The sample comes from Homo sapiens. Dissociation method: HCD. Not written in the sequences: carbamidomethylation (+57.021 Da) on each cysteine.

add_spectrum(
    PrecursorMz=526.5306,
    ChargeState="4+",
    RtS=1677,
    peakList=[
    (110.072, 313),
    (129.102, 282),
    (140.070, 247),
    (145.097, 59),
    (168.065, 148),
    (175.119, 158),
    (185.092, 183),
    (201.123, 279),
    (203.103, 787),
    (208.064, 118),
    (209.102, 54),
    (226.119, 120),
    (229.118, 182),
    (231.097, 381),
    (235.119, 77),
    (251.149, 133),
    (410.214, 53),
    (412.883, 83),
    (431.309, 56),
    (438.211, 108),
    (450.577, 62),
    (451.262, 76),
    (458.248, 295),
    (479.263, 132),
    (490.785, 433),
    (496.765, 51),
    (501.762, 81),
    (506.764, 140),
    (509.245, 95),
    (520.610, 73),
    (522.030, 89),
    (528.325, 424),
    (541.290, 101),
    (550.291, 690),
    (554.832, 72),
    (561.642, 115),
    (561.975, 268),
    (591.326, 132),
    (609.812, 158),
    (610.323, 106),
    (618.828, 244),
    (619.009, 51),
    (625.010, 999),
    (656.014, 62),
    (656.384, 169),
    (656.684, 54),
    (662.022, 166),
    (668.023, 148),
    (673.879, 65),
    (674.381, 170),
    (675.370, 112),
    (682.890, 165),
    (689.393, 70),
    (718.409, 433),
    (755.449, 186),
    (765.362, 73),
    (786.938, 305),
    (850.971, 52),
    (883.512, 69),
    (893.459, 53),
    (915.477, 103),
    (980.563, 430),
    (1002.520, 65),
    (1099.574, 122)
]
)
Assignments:
110.072	imm H
175.119	y1
203.103	a2
209.102	internal HA
226.119	internal PQ
231.097	b2
438.211	internal TAQH
490.785	y8++
522.030	p-H2O++++
528.325	y4
554.832	y9++
591.326	y16+++
625.010	y17+++
656.384	y5
668.023	y18+++
674.381	y12-NH3++
682.890	y12++
718.409	y13++
755.449	y6
786.938	y14++
850.971	y15++
883.512	y7
980.563	y8
Possible peptides: {"TETAQHAQGAKPQVQPQKR": "very strong"}
Modifications: none | Formula: C88H147N31O29 | Calculated mass: 2102.0981 Da | Mass error: -2.3 ppm | Observed mass: 2102.093 Da